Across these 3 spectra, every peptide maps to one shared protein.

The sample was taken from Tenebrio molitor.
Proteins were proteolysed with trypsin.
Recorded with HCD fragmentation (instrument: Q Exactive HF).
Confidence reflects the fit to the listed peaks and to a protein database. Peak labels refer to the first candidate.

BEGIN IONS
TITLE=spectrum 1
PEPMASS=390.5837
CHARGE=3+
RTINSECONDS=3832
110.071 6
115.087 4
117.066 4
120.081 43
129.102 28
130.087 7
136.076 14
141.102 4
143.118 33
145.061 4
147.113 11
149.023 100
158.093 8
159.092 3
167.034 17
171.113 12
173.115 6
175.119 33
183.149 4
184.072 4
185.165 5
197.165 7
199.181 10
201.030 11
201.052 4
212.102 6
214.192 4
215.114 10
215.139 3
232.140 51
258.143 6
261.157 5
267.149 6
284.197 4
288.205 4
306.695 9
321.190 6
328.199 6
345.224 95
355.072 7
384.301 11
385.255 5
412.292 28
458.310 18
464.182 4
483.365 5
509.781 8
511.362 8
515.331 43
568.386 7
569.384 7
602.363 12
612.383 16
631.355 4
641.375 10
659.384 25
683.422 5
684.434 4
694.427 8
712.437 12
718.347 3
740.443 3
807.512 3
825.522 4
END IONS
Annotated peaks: y_3 345.22 | y_2 232.14 | y_5 515.33 | y_1 175.12 | int IG-CO 143.12 | b_4 412.29 | y_7 659.38 | y_4 458.31 | y_6 602.36 | b_8 712.44 | int IG 171.11 | a_4 384.30 | y_2-NH3 215.11 | y_7-H2O 641.38 | y_1-NH3 158.09 | b_5 511.36 | b_8-H2O 694.43 | b_6 568.39 | y_3++ 173.12 | y_7-H2O++ 321.19 | y_3-NH3 328.20 | int SGL 258.14 | a_5 483.37 | int GS 145.06 | b_3-H2O++ 141.10 | a_2 214.19 | int IGI 284.20 | int GS-CO 117.07 | b_9 825.52 | y_8-H2O 740.44 | b_9-H2O 807.51
Shortlist:
1. KIGIVGSGLIGR - high, 99%

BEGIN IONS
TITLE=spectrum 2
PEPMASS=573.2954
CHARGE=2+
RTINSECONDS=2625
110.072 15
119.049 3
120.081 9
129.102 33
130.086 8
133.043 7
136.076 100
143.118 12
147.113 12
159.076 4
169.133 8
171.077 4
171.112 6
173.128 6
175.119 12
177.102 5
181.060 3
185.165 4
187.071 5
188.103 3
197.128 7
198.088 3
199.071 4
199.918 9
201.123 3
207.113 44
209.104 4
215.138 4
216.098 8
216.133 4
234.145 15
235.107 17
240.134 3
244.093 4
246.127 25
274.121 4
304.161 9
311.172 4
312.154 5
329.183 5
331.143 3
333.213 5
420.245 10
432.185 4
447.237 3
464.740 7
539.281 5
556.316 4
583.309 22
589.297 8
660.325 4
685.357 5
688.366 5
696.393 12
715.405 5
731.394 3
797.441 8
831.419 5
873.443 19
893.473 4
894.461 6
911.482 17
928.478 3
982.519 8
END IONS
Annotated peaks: imm. Y 136.08 | a_2 207.11 | y_1-H2O 129.10 | y_5 583.31 | b_2 235.11 | y_8 911.48 | y_2 234.15 | y_1 147.11 | y_6 696.39 | y_4 420.25 | int NT 216.10 | y_9 982.52 | y_1-NH3 130.09 | y_7 797.44 | int TI-H2O 197.13 | y_8-NH3 894.46 | int NTI 329.18 | y_3 333.21 | y_2-H2O 216.13 | y_8-H2O 893.47 | int TI 215.14 | int NTI-H2O 311.17 | b_4-H2O 432.19 | int NT-H2O 198.09 | y_8-H2O++ 447.24 | int NT-CO 188.10 | b_3-H2O 331.14
Shortlist:
1. YANTIYSVSK - high, 99%

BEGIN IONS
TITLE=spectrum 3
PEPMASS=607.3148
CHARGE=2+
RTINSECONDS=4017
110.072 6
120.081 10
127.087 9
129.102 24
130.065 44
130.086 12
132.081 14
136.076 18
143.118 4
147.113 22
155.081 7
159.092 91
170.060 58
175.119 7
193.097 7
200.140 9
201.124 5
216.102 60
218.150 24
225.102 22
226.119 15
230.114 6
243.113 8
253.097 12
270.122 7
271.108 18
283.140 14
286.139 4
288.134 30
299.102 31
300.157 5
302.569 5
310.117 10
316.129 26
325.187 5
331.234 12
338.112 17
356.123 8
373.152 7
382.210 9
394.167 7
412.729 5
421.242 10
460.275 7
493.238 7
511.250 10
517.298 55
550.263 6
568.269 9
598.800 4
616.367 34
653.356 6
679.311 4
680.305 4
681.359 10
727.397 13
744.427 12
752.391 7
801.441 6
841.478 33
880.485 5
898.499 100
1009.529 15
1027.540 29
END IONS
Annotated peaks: y_9 898.50 | imm. W 159.09 | y_5 517.30 | y_6 616.37 | y_8 841.48 | a_2 288.13 | y_10 1027.54 | b_2 316.13 | y_1-H2O 129.10 | y_2 218.15 | y_1 147.11 | int PQ 226.12 | y_10-H2O 1009.53 | int GPQ 283.14 | y_7-NH3 727.40 | y_1-NH3 130.09 | y_7 744.43 | y_3 331.23 | y_8++ 421.24 | int PQVGE 511.25 | int GP-CO 127.09 | y_2-H2O 200.14 | int GPQV 382.21 | y_4 460.28 | b_3 373.15 | int GP 155.08 | y_2-NH3 201.12 | int GEI 300.16 | int PQV 325.19 | y_9-H2O 880.49 | y_8-NH3++ 412.73 | int VGE 286.14 | precursor-NH3++ 598.80 | b_6-NH3 680.31
Shortlist:
1. WEGPQVGEIAK - high, 99%

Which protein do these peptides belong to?
3-hydroxyacyl-CoA dehydrogenase (GEV33_006555, A0A8J6HKZ5).

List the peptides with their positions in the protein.
KIGIVGSGLIGR (4-15), YANTIYSVSK (251-260), WEGPQVGEIAK (268-278).

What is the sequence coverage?
They cover 33 of 311 residues (11%).